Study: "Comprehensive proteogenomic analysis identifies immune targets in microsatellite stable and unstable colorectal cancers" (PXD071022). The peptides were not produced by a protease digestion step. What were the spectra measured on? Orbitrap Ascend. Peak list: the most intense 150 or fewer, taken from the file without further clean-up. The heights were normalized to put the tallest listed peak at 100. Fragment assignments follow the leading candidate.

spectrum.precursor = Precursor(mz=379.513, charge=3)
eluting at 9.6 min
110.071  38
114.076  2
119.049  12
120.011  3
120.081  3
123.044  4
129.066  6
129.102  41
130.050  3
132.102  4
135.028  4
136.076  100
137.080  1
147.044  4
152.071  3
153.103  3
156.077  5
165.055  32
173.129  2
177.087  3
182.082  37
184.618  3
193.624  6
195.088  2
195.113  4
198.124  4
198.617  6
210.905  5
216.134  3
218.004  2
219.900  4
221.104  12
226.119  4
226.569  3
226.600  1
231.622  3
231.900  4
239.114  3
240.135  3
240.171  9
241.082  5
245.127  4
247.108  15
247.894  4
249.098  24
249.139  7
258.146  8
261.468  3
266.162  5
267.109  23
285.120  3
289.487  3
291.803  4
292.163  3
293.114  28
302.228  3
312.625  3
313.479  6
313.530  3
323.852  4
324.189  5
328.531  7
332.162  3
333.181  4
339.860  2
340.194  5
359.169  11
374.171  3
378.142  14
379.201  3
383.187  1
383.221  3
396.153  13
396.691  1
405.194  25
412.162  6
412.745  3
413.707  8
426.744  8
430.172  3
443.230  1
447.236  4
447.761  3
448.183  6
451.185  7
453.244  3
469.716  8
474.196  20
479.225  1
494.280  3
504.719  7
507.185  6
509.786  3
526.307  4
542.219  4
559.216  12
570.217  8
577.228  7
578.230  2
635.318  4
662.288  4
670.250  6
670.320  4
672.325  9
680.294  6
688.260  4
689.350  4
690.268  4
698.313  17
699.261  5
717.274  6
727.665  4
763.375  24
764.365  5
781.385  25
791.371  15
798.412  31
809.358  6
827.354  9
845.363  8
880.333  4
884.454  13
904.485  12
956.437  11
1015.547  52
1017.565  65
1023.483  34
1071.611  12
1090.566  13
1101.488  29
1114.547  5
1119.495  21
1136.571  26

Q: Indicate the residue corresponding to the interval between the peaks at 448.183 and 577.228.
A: Difference 129.045, in line with glutamate (E) (residue mass 129.043).

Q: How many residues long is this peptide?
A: A total of 9 residues.

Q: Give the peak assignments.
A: 110.07 = immonium H, 129.10 = b2++, 136.08 = immonium Y, 137.08 = immonium Y isotope, 182.08 = y1, 216.13 = b4++, 240.17 = b2-NH3, 293.11 = y2-H2O, 378.14 = int EEH-H2O, 396.15 = int EEH, 405.19 = b7-NH3++, 413.71 = b7++, 430.17 = y3-H2O, 448.18 = y3, 469.72 = b8-NH3++, 504.72 = y8++, 559.22 = y4-H2O, 577.23 = y4, 578.23 = y4 isotope, 672.33 = b6-NH3, 688.26 = y5-H2O, 689.35 = b6, 880.33 = y7

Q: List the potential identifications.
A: KKSSEEHEY (confident, 99%)
Likely co-fragmented peptide: RSDDSEHKY (3+, m/z 379.50): 359.17 = b3, 447.24 = y3, 474.20 = b4, 690.27 = b6